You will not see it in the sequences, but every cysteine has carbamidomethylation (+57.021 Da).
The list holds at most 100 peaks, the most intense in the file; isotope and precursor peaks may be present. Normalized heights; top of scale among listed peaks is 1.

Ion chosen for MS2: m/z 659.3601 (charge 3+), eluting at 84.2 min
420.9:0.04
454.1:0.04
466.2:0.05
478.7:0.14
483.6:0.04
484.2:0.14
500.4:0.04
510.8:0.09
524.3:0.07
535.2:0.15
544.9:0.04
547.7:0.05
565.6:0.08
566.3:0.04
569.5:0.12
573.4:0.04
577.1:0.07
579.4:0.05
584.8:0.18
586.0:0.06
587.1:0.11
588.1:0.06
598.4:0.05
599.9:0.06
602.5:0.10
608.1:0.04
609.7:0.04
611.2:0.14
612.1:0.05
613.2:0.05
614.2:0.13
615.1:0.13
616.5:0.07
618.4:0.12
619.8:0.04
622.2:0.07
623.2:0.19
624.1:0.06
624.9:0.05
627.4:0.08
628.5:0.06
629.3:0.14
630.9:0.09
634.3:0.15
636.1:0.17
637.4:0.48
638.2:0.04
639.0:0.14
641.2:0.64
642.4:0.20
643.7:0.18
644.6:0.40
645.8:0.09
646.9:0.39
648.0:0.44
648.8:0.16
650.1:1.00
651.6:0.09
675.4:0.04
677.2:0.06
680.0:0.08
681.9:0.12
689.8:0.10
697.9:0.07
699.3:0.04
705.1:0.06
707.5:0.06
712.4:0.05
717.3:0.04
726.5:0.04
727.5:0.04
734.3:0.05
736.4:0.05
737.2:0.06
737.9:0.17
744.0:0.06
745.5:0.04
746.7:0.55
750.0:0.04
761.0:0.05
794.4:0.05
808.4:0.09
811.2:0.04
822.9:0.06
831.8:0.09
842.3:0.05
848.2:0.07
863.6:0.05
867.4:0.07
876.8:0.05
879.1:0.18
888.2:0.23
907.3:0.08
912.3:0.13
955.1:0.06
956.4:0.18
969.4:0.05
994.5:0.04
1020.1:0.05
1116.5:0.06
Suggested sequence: ISLGLPVGAVINCADNTGAK[+6.0201]
Confidence: firm, 99%
Modifications: a heavy SILAC label on K20; Elemental formula: C78[13C]6H144N24O28S; Calculated mass: 1975.0504 Da; Cleavages seen: 9 of 19; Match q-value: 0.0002; Organism: Mus musculus; Order not fixed by the main ion series: I1-L3, G4-L5, P6-V7, G8-A9, D15-K20
What each peak is:
| m/z | ion |
|---|---|
| 746.7 | y15++ |
| 648.0 | b13++ |
| 956.4 | y9 |
| 584.8 | y11++ |
| 648.8 | y13++ |
| 535.2 | y10++ |
| 478.7 | y9++ |
| 611.2 | y6 |
| 484.2 | b5 |
| 639.0 | b13-H2O++ |
| 831.8 | y17++ |
| 510.8 | b11++ |
| 808.4 | b9 |
| 842.3 | y8 |
| 612.1 | y6 iso1 |

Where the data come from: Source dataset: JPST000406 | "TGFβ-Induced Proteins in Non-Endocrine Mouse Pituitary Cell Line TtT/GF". In terms of species, the sample is from Mus musculus. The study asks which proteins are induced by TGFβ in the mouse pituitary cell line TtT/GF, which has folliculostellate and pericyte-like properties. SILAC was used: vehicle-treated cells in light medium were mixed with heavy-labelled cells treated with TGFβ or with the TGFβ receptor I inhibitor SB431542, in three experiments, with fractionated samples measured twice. Sample details: strain: TtT/GF; material: cultured cells; silac mix: vehicle (light) and SB431542 TGFβ receptor I inhibitor (heavy); fraction: fraction 13. Peptides were produced with trypsin as the protease. Acquisition was done on LTQ Orbitrap. Fragment tolerance: 0.5 m/z.